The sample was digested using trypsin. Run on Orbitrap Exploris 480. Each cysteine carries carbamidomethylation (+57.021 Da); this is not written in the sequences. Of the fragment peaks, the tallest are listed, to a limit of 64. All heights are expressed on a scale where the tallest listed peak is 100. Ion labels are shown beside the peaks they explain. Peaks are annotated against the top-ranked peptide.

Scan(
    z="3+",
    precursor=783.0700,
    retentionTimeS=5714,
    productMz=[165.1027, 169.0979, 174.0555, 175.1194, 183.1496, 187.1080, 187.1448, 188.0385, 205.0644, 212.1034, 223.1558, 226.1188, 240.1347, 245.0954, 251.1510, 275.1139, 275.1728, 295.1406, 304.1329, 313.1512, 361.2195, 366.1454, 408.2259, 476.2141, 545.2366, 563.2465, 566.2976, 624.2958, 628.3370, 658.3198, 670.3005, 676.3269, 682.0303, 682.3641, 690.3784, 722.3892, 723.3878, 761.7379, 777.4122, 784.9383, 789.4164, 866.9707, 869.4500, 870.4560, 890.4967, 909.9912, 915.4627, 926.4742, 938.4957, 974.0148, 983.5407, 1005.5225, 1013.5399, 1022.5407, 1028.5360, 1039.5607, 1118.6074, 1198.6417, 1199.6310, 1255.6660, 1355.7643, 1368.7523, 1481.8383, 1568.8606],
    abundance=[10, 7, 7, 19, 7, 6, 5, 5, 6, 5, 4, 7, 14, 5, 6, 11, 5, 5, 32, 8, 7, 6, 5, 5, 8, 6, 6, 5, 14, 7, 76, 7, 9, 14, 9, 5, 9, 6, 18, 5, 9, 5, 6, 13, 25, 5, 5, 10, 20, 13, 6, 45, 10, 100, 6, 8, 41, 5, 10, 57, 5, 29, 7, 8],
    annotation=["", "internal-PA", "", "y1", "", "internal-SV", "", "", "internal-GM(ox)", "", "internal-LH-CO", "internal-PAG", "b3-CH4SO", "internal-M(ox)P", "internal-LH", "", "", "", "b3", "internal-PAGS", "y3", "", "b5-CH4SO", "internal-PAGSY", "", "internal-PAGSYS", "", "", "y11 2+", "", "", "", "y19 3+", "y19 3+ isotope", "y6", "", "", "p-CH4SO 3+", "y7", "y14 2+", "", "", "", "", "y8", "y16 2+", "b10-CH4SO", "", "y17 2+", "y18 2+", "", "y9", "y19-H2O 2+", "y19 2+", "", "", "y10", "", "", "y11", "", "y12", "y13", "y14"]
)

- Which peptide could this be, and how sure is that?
  VGM(ox)PAGSYSILHLDLSSLESVR
Match probability: 99%